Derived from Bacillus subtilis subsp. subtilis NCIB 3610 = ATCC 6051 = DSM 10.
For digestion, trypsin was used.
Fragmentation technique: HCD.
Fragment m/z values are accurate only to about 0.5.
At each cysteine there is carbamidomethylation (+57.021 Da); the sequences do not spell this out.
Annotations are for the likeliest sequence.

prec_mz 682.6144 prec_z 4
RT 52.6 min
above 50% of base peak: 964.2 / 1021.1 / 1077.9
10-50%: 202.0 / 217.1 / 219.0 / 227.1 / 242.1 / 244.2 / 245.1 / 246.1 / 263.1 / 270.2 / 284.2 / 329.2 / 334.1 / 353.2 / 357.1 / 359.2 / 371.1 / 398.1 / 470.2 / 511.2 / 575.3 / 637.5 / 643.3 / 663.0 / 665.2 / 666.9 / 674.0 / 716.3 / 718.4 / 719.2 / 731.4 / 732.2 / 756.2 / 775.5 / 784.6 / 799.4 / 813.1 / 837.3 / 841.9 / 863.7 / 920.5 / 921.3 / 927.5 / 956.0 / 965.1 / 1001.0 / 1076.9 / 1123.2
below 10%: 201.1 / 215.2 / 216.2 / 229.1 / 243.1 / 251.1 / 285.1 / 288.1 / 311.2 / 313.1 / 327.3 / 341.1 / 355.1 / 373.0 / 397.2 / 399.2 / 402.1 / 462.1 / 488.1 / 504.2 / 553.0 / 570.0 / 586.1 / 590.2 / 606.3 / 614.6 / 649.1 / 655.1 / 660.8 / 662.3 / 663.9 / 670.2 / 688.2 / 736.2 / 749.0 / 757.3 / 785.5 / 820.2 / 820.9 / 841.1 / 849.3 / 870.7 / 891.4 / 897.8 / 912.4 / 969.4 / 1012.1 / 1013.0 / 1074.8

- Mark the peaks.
  201.1 b2-H2O, 219.0 b2, 246.1 y2, 288.1 b6++, 334.1 b3, 341.1 y3-H2O, 359.2 y3, 462.1 b5, 575.3 b6, 663.0 y11++, 731.4 y12++, 756.2 y7 or y19+++, 813.1 y13++, 863.7 y14++, 912.4 y8, 920.5 y15++, 964.2 y16++

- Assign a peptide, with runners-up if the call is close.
  AM[+15.9949]DAGIILSNTYHLWLRPGQDIVK
Assignment confidence: 99%

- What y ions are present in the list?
  y2, y3, y8, y11, y12, y13, y14, y15 and y16.

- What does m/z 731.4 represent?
  At m/z 731.4 the ion is y12++, which denotes the last 12 residues (HLWLRPGQDIVK), charge 2+.

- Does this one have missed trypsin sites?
  No.